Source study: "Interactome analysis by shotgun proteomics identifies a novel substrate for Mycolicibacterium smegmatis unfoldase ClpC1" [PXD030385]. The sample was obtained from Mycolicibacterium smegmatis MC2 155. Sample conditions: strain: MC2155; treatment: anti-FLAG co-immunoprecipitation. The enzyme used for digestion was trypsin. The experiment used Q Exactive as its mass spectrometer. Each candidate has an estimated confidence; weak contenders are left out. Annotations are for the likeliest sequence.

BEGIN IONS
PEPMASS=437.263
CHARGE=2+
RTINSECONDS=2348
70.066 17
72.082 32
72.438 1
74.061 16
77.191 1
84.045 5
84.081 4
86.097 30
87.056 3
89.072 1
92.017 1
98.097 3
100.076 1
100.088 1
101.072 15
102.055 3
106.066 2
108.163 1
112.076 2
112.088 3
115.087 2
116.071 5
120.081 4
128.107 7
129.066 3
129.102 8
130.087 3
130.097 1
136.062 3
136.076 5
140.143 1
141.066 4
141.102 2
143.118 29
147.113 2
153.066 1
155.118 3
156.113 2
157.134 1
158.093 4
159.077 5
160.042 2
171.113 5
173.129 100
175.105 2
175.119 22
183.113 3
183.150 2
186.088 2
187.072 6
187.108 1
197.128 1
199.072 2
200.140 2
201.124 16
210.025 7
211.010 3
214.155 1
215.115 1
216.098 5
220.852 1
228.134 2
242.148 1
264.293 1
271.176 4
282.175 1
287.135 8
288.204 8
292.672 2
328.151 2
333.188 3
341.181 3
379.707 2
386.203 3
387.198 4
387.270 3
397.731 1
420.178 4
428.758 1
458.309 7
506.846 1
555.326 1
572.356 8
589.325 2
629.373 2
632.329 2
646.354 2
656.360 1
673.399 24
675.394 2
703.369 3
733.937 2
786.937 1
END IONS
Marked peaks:
72.082,V immonium
74.061,a1+
86.097,L/I immonium
87.056,N immonium
112.088,R-NH3 immonium
143.118,internal-AV-CO
158.093,y1-NH3+
171.113,internal-AV
173.129,a2+
175.119,y1+
183.113,b2-H2O+
186.088,internal-NA
201.124,b2+
216.098,internal-TN
271.176,y2-NH3+
287.135,internal-TNA
288.204,y2+
386.203,internal-VTNA
387.270,y3+
458.309,y4+
555.326,y5-NH3+
572.356,y5+
673.399,y6+
ID: TVTNAVLR
Estimated probability: 99%
PTMs: none
Monoisotopic mass: 872.5080 Da
Explained intensity: 63%
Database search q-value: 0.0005
Source protein: von Willebrand factor type A (MSMEI_5359, I7FKG6)
Organism: Mycolicibacterium smegmatis
Order not shown by the fragments: T1-V2